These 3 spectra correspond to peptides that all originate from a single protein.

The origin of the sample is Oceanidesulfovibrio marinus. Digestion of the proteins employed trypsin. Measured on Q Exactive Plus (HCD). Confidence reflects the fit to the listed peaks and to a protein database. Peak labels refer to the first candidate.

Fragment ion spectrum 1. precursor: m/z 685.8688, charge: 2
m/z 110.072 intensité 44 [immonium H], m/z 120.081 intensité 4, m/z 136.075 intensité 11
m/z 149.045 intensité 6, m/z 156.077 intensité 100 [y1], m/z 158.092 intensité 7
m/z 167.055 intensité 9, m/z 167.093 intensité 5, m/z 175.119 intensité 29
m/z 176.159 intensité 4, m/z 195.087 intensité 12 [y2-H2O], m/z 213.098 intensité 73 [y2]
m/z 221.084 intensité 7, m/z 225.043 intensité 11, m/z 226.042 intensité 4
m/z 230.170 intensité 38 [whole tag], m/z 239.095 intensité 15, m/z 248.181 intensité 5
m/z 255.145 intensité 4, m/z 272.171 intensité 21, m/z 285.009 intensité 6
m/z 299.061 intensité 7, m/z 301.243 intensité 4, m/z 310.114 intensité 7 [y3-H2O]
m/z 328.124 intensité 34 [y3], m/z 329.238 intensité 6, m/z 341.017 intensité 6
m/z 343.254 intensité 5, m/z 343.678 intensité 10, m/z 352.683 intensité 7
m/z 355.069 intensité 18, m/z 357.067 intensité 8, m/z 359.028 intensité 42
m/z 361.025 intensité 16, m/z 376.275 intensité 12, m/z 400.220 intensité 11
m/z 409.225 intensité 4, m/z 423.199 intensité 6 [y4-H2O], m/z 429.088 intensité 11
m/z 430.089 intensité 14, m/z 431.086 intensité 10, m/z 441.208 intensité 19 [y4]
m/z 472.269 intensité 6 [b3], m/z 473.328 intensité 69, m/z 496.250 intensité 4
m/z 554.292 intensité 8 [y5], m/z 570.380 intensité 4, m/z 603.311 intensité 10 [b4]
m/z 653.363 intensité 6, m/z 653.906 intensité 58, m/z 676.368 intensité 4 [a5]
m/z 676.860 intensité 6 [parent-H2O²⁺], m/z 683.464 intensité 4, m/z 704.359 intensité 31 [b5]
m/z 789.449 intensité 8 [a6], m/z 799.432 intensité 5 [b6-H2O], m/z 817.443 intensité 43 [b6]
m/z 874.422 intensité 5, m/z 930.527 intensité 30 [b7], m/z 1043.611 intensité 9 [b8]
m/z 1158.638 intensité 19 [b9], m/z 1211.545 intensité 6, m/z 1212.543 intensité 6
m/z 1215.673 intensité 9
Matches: {"[+229.1629]-GGQMTIILDGH": 0.99}

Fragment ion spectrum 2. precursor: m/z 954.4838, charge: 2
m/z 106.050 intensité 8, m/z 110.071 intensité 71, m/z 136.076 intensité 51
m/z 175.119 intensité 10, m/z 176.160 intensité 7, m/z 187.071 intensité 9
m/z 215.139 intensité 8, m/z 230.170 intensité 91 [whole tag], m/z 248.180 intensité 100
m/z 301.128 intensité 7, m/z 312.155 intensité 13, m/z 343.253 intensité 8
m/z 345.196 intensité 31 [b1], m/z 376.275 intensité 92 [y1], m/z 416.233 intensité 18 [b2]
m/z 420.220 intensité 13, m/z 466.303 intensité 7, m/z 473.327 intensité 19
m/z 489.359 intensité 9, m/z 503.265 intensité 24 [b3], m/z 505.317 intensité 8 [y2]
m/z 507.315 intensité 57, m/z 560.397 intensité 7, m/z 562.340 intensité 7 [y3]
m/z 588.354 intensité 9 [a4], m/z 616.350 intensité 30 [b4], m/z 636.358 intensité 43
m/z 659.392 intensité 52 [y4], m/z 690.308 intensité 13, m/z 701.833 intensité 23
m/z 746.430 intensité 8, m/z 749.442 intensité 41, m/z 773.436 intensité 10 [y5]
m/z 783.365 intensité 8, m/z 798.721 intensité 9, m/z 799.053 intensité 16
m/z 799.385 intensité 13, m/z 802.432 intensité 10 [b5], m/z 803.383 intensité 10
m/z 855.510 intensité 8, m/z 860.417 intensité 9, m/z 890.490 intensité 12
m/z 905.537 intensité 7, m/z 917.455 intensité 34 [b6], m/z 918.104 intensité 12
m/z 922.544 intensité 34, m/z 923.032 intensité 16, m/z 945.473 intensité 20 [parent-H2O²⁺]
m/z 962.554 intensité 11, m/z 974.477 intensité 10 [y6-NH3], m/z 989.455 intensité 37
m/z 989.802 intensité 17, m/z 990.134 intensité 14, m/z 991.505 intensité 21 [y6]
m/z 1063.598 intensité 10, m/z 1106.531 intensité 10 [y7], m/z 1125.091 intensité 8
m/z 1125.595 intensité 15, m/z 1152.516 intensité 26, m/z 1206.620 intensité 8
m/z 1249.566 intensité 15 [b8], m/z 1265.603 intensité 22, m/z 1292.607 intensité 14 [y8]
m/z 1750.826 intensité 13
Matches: {"[+229.1629]-DASLWDW[+31.9898]NPGEK[+229.1629]": 0.90}

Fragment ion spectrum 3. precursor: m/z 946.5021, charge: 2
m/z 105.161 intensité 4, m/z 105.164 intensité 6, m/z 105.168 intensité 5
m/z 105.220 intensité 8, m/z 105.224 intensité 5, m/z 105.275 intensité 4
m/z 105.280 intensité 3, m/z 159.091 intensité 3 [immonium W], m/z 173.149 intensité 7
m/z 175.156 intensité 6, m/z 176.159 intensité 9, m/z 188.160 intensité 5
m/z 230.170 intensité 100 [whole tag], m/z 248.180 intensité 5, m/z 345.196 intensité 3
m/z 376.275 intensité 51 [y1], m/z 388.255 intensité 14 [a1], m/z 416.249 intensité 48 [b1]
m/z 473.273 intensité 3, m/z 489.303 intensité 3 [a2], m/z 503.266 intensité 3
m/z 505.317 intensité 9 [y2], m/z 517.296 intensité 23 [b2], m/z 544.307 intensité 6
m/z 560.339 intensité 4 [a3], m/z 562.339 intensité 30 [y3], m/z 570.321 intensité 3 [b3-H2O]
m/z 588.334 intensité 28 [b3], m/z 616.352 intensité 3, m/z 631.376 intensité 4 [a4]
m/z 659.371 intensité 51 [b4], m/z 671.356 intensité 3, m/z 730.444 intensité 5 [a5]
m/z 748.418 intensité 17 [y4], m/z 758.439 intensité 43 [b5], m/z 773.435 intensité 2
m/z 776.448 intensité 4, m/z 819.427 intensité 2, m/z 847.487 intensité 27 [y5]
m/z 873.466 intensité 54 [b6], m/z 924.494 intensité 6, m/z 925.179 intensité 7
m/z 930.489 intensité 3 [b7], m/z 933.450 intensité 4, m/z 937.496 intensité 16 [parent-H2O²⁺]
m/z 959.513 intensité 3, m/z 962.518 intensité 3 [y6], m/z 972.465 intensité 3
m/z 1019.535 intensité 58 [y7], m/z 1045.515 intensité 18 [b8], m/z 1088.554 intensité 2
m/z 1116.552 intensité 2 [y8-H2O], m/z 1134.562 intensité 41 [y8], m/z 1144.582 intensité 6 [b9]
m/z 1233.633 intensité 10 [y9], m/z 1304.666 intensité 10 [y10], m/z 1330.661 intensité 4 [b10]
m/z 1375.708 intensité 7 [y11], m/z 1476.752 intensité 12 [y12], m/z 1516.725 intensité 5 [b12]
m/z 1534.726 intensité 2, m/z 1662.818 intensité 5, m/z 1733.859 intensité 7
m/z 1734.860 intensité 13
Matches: {"[+229.1629]-WTAAVN[+0.9840]GDVWGEK[+229.1629]": 0.99}

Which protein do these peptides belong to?
WD40 repeat domain-containing protein (DQK91_09075, A0A6P1ZGB4).

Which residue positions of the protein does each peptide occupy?
DASLWDWNPGEK (3-14), WTAAVNGDVWGEK (297-309), GGQMTIILDGH (372-382).

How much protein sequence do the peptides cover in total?
Coverage 9% (36/423 residues).